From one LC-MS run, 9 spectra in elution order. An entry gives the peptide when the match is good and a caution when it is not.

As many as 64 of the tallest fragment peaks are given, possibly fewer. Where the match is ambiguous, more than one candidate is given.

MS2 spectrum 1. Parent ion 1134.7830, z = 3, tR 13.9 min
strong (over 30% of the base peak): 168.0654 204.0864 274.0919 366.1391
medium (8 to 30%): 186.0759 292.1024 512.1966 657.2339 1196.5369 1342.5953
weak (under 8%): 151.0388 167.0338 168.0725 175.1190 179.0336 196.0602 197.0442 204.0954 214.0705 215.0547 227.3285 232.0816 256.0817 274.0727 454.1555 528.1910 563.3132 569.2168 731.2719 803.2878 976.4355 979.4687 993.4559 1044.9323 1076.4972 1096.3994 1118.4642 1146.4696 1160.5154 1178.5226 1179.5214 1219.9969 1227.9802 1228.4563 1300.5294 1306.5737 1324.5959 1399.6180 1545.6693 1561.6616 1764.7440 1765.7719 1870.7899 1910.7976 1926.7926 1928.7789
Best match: NNSDISSTR plus an N-glycan near 2409 Da; its composition is open
Est. probability: 90%
Neutral mass: 3401.327 Da
Assigned peaks: HexNAc-2H2O at 168.0654, y_1 at 175.1190, HexNAc-H2O at 186.0759, HexNAc at 204.0864, NeuAc-H2O at 274.0919, NeuAc at 292.1024, HexHexNAc at 366.1391, HexHexNAcFuc at 512.1966, Hex2HexNAc at 528.1910, y_5 at 563.3132, HexHexNAcNeuAc at 657.2339, Y0 at 993.4559, Y1 at 1196.5369, Y1+Fuc at 1342.5953, Y2 at 1399.6180, Y2+Fuc at 1545.6693, Y3 at 1561.6616

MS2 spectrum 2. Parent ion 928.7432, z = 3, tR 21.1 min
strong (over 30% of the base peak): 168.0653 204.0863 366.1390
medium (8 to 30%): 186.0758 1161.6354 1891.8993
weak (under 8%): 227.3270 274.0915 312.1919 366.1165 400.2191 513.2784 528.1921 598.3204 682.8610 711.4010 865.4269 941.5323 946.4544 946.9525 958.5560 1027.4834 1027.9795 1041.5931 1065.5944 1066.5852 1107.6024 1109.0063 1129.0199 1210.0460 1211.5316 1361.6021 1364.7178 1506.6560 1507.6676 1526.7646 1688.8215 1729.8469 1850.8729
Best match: TPLTAN[+1825.6610]ITK
Est. probability: 90%
Modifications: an N-glycan of composition HexNAc5Hex5 on N6; Precursor mass error: -1.0 ppm; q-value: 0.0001; Neutral mass: 2783.208 Da
Assigned peaks: HexNAc-2H2O at 168.0653, HexNAc-H2O at 186.0758, HexNAc at 204.0863, b_3 at 312.1919, HexHexNAc at 366.1390, int. LTAN at 400.2191, Hex2HexNAc at 528.1921, b_6 at 598.3204, Y2++ at 682.8610, b_7 at 711.4010, Y0 at 958.5560, Y1 at 1161.6354, Y2 at 1364.7178, Y3 at 1526.7646, Y4 at 1688.8215, Y5 at 1850.8729

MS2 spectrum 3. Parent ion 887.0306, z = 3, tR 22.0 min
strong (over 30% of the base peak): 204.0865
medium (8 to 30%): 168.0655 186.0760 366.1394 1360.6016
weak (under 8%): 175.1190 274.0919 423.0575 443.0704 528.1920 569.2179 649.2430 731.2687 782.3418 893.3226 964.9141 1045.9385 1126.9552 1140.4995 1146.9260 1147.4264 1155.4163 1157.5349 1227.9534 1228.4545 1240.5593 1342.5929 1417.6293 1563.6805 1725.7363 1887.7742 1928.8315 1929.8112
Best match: not identified
Neutral mass: 2658.070 Da

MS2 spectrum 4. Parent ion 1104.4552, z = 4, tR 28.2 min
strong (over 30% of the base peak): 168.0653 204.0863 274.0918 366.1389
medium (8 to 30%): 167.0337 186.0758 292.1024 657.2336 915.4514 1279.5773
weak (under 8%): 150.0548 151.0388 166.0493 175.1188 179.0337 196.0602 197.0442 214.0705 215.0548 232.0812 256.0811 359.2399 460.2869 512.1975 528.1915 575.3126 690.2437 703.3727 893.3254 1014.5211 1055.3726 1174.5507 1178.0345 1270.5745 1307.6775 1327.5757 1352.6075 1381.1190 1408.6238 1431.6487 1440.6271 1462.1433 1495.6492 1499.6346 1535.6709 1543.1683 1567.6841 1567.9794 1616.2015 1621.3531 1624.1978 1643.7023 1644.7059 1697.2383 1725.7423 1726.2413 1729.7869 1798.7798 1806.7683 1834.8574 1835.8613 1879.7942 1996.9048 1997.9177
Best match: GLTFQQN[+2059.7349]ASSM[+15.9949]C[+57.0215]VPDQDTAIR
Est. probability: 90%
Modifications: an N-glycan of composition HexNAc4Hex5Fuc1NeuAc1 on N7, oxidation on M11 and carbamidomethylation on C12; Precursor mass error: -1.4 ppm; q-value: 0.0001; Neutral mass: 4413.792 Da
Assigned peaks: HexNAc-2H2O at 168.0653, y_1 at 175.1188, HexNAc-H2O at 186.0758, HexNAc at 204.0863, NeuAc-H2O at 274.0918, NeuAc at 292.1024, y_3 at 359.2399, HexHexNAc at 366.1389, y_4 at 460.2869, HexHexNAcFuc at 512.1975, Hex2HexNAc at 528.1915, y_5 at 575.3126, HexHexNAcNeuAc at 657.2336, y_6 at 703.3727, y_8 at 915.4514, y_9 at 1014.5211, y_10 at 1174.5507, Y0++ at 1178.0345, Y1++ at 1279.5773, Y1+Fuc++ at 1352.6075, Y2++ at 1381.1190, y_12 at 1408.6238, y_13-CH4SO at 1431.6487, b_13 at 1440.6271, Y3++ at 1462.1433, y_13 at 1495.6492, Y4++ at 1543.1683, Y5++ at 1624.1978

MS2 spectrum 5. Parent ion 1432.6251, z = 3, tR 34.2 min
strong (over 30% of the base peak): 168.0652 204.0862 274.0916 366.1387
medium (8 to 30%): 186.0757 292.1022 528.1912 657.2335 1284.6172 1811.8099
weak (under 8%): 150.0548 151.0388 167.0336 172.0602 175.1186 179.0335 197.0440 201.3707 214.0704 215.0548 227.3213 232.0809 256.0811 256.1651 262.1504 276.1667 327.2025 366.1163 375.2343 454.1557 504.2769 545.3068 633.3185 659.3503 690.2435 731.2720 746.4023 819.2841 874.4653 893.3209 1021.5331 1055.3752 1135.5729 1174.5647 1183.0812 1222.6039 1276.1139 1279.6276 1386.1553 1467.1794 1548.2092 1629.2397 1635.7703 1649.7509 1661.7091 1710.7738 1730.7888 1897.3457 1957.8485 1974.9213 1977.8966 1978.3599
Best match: AALAAFNAQNNGSNFQLEEISR, glycosylated (about 1931 Da of glycan, composition uncertain)
Est. probability: 90%
Neutral mass: 4294.853 Da
Assigned peaks: HexNAc-2H2O at 168.0652, y_1 at 175.1186, HexNAc-H2O at 186.0757, HexNAc at 204.0862, b_3 at 256.1651, y_2 at 262.1504, b_4 at 327.2025, HexHexNAc at 366.1387, y_3 at 375.2343, y_4 at 504.2769, Hex2HexNAc at 528.1912, b_6 at 545.3068, y_5 at 633.3185, b_7 at 659.3503, y_6 at 746.4023, y_7 at 874.4653, y_8 at 1021.5331, y_9 at 1135.5729, Y0++ at 1183.0812, y_10 at 1222.6039, y_11 at 1279.6276, Y1++ at 1284.6172, Y2++ at 1386.1553, Y3++ at 1467.1794, Y4++ at 1548.2092, Y5++ at 1629.2397, y_14 at 1635.7703

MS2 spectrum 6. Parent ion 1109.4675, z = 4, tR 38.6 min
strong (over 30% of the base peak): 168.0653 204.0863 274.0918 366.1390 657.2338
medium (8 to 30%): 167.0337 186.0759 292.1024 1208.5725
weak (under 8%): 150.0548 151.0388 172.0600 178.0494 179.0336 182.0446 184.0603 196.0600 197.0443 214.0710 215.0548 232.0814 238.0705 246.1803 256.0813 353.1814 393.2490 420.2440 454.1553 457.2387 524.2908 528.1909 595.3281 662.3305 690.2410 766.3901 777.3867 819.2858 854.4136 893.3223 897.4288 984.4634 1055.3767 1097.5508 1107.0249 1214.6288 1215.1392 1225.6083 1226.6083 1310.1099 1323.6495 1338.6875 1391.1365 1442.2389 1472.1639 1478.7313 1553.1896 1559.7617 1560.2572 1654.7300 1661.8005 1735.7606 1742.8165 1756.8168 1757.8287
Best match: TLNQSSDELQLSMGNAMFVK plus an N-glycan near 2222 Da; its composition is open
Est. probability: 90%
Neutral mass: 4433.841 Da
Assigned peaks: HexNAc-2H2O at 168.0653, HexNAc-H2O at 186.0759, HexNAc at 204.0863, y_2 at 246.1803, NeuAc-H2O at 274.0918, NeuAc at 292.1024, HexHexNAc at 366.1390, y_3 at 393.2490, b_4 at 457.2387, y_4 at 524.2908, Hex2HexNAc at 528.1909, y_5 at 595.3281, HexHexNAcNeuAc at 657.2338, y_7 at 766.3901, y_8 at 897.4288, y_9 at 984.4634, y_10 at 1097.5508, Y0++ at 1107.0249, y_11-NH3 at 1208.5725, y_11 at 1225.6083, y_11 13C at 1226.6083, Y2++ at 1310.1099, y_12 at 1338.6875, Y3++ at 1391.1365, Y4++ at 1472.1639, Y5++ at 1553.1896, y_16 at 1756.8168, y_16 13C at 1757.8287

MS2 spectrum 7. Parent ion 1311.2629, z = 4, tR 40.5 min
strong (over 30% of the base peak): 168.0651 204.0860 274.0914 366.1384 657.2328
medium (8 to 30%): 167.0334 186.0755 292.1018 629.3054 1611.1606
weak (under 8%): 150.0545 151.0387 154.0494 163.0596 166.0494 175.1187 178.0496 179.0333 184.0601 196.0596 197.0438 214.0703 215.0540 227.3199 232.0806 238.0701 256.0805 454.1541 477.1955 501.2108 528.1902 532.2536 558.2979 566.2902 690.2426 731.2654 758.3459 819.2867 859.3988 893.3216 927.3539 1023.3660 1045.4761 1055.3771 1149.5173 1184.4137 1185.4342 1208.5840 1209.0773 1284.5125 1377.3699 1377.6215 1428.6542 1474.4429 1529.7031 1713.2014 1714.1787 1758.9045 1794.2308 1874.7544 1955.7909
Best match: SPYEMFGDEEVMC[+57.0215]LNGNWTEPPQC[+57.0215]K plus an N-glycan near 2223 Da; its composition is open, taking the precursor as the M+1 isotope peak
Est. probability: 90%
Neutral mass: 5241.022 Da
Assigned peaks: HexNAc-2H2O at 168.0651, HexNAc-H2O at 186.0755, HexNAc at 204.0860, HexHexNAc at 366.1384, b_4 at 477.1955, Hex2HexNAc at 528.1902, y_4 at 532.2536, y_5 at 629.3054, y_6 at 758.3459, y_7 at 859.3988, b_8 at 927.3539, y_8 at 1045.4761, b_10 at 1185.4342, b_11 at 1284.5125, Y1++ at 1611.1606, Y4++ at 1874.7544, b_17-H2O at 1955.7909

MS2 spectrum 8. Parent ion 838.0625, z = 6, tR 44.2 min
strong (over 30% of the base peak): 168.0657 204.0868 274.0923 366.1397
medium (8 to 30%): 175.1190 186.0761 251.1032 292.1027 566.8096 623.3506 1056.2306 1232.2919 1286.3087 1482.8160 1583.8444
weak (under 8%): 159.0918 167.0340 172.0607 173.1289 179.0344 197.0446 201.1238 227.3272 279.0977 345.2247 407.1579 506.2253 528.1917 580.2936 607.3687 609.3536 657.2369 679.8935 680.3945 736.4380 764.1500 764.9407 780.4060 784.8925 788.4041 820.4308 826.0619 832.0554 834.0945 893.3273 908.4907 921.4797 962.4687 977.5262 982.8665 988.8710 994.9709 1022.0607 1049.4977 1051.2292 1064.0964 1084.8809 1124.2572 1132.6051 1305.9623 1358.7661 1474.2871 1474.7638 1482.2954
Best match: LSLHRPALEDLLLGSEAN[+2059.7349]LTC[+57.0215]TLTGLR
Est. probability: 90%
Modifications: an N-glycan of composition HexNAc4Hex5Fuc1NeuAc1 on N18 and carbamidomethylation on C21; Precursor mass error: +1.1 ppm; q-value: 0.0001; Neutral mass: 5022.331 Da
Assigned peaks: HexNAc-2H2O at 168.0657, a_2 at 173.1289, y_1 at 175.1190, HexNAc-H2O at 186.0761, b_2 at 201.1238, HexNAc at 204.0868, NeuAc-H2O at 274.0923, NeuAc at 292.1027, y_3 at 345.2247, HexHexNAc at 366.1397, Hex2HexNAc at 528.1917, b_10++ at 566.8096, b_5 at 607.3687, b_11++ at 623.3506, HexHexNAcNeuAc at 657.2369, b_12++ at 679.8935, b_13++ at 736.4380, b_14++ at 764.9407, y_7 at 820.4308, b_17++ at 908.4907, y_8 at 921.4797, b_19++ at 1022.0607, Y1+++ at 1056.2306, b_20-NH3++ at 1064.0964, b_10 at 1132.6051, b_12 at 1358.7661, Y0++ at 1482.2954, Y1++ at 1583.8444

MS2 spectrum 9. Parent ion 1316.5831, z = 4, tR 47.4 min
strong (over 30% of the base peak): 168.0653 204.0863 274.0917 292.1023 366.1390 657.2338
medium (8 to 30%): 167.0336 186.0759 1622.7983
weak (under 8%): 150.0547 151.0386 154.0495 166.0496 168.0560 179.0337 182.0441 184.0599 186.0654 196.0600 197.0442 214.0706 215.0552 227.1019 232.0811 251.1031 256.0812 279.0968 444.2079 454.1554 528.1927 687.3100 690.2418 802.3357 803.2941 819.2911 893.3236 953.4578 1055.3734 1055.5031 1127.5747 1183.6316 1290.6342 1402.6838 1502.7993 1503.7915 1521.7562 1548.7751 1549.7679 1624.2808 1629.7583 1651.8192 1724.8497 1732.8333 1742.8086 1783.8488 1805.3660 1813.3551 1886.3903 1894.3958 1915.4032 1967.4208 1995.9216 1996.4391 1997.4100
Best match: unidentified
Neutral mass: 5262.303 Da

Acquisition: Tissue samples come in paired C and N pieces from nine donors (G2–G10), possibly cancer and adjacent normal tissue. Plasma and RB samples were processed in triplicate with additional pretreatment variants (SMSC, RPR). The sample: material: plasma. Protein cleavage by trypsin. The spectra were recorded with HCD fragmentation.